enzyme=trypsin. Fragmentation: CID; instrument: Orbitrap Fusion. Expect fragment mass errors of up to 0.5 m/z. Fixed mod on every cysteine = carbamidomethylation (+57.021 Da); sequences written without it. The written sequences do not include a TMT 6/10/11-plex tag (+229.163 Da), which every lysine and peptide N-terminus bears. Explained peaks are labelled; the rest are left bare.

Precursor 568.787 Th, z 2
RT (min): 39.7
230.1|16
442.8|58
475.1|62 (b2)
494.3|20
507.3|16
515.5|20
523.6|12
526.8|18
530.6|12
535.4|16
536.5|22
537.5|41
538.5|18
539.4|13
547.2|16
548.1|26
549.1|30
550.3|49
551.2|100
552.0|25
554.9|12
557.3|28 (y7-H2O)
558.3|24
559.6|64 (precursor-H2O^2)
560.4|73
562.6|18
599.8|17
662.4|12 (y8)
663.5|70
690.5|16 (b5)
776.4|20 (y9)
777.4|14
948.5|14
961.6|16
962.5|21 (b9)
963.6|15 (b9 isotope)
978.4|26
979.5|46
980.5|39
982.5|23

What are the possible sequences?
MNSGAGSGAR
Match probability: 98%

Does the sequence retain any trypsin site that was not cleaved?
No missed sites.